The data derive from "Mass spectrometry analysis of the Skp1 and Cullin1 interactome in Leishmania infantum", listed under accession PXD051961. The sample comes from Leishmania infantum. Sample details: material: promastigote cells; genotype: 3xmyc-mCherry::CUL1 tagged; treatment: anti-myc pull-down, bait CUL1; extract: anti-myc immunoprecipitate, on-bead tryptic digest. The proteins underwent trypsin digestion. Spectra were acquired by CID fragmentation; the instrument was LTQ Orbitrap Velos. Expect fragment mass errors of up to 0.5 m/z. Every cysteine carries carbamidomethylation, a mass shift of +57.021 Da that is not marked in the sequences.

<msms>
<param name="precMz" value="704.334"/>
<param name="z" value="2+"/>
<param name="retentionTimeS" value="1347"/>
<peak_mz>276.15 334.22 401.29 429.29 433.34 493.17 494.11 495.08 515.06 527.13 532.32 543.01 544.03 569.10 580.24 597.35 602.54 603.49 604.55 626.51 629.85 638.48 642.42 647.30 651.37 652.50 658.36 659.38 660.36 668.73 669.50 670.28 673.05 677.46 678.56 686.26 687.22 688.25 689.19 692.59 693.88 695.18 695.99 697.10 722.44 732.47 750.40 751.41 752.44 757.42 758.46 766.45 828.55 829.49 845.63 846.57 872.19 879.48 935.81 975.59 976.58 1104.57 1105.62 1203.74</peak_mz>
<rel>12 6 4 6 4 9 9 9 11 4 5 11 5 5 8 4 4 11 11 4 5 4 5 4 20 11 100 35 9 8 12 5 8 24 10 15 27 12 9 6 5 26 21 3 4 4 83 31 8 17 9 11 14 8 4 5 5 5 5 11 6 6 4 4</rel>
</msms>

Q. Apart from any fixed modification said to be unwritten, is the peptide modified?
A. Yes, list oxidation on M2.

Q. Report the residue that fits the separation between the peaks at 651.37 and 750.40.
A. The difference is 99.03, which corresponds to valine (V), residue mass 99.07.

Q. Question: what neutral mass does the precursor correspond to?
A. In daltons, 1406.653, from (m/z − 1.00728) × 2.

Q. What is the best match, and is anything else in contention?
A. GM[+15.9949]VEFAVPEDAAR - 0.99

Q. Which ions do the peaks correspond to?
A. 276.15 a(3)+, 433.34 b(4)+, 580.24 b(5)+, 602.54 y(11)++, 651.37 b(6)+, 652.50 b(6)+ isotope, 658.36 y(6)+, 659.38 y(6)+ isotope, 722.44 a(7)+, 732.47 b(7)-H2O+, 750.40 b(7)+, 751.41 b(7)+ isotope, 757.42 y(7)+, 758.46 y(7)+ isotope, 828.55 y(8)+, 975.59 y(9)+, 1104.57 y(10)+, 1105.62 y(10)+ isotope, 1203.74 y(11)+

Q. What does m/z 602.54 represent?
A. The ion at m/z 602.54 is y(11)++, corresponding to the last 11 residues (VEFAVPEDAAR), charge 2+.